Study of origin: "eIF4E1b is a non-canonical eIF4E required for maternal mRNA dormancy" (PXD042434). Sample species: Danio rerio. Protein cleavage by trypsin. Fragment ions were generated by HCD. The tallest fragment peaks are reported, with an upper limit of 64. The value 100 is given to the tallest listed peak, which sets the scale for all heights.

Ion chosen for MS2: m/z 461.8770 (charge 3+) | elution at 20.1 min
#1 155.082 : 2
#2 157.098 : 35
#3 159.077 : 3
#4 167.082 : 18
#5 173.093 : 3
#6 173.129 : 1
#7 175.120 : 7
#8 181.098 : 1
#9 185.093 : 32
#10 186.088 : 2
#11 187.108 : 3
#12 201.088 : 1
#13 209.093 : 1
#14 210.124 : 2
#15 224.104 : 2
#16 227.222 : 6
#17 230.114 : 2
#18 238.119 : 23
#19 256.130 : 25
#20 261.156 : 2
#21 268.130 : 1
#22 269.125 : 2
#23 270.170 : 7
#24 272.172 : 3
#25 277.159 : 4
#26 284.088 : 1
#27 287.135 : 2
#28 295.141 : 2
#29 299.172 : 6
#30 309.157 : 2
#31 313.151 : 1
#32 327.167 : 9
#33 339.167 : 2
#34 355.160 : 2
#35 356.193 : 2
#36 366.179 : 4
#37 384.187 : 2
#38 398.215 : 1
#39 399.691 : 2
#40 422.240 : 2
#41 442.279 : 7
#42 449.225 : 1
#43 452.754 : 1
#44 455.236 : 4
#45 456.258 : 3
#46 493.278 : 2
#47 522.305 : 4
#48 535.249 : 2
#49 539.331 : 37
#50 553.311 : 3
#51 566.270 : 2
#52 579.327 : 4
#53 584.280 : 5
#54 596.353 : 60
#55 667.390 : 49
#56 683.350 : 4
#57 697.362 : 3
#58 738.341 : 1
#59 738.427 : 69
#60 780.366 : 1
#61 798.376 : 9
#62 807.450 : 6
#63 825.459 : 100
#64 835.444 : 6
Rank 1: GGAEGDVDVEGHGGK
Match probability: 90%
Molecular formula: C55H86N18O24
Monoisotopic mass: 1382.6062 Da
Precursor error: +2.1 ppm
Explained intensity: 6%
Protein: Periaxin (prx, A0AB32T901)
Taxon: Danio rerio
Order taken from the database: G1-A3, G5-D6, G13-K15
Matched peaks:
186.088,b3
187.108,y2-NH3
261.156,y3
398.215,y4
399.691,y8^2+
449.225,y9^2+
455.236,y5
535.249,y11^2+
566.270,y6-H2O
584.280,y6
683.350,y7
780.366,y8-H2O
798.376,y8